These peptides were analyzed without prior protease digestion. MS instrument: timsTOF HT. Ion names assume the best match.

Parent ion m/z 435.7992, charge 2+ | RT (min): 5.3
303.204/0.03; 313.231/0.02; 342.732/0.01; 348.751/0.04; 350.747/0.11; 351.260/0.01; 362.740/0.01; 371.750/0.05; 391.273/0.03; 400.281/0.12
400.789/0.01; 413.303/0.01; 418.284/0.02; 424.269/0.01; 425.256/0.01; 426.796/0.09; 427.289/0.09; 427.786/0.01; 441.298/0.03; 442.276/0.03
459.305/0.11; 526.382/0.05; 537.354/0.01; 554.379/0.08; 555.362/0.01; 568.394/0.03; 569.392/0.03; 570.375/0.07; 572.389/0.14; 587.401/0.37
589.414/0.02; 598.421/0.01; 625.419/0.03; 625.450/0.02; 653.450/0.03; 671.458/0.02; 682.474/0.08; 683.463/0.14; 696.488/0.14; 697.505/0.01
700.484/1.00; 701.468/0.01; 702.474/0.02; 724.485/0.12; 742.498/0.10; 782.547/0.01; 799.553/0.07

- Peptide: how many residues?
  8 residues in total.

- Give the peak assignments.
  303.20 is y3 | 350.75 is y6++ | 400.28 is y7++ | 426.80 is prec-H2O++ | 427.29 is prec-NH3++ | 441.30 is y4-H2O | 442.28 is y4-NH3 | 459.31 is y4 | 568.39 is b5 | 570.38 is y5-NH3 | 587.40 is y5 | 625.42 is b6 | 683.46 is y6-NH3 | 696.49 is a7 | 700.48 is y6 | 724.49 is b7 | 799.55 is y7

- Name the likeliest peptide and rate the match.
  {"AVLKRGVK": "99%"}

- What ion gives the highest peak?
  m/z 700.484: y6, the last 6 residues (LKRGVK), charge 1+.

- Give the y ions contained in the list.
  y3, y4, y5, y6 and y7.